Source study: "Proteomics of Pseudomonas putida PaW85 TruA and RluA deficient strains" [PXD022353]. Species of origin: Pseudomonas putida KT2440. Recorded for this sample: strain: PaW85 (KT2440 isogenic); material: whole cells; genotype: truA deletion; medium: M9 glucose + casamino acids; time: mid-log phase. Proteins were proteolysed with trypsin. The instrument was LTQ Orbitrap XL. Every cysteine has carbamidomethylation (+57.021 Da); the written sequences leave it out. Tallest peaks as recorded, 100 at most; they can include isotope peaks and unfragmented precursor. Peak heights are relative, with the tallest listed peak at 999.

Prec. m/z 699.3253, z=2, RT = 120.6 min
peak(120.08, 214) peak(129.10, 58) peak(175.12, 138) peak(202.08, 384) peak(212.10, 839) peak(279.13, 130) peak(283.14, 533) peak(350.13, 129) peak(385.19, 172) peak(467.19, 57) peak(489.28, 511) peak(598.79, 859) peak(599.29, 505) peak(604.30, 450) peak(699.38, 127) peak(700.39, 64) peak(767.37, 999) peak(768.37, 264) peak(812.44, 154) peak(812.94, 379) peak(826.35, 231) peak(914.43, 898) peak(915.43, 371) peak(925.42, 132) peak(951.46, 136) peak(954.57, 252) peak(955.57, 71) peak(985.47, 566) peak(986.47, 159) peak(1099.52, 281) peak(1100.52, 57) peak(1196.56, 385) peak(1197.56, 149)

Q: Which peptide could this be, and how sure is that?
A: {"SNPNAFYDSLNR": "99%"}

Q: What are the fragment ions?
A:
y1	175.12
y4	489.28
y5	604.30
y6	767.37
y7	914.43
y8	985.47
y9	1099.52
y10	1196.56
y10^2	598.79
b2	202.08
b5-NH3	467.19
int NP	212.10
int PNA	283.14
F immonium	120.08
y10^2 iso1	599.29
y6 iso1	768.37
y7 iso1	915.43
y8 iso1	986.47
y9 iso1	1100.52
y10 iso1	1197.56

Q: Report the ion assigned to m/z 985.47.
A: The signal at m/z 985.47 corresponds to y8, namely the last 8 residues (AFYDSLNR), charge 1+.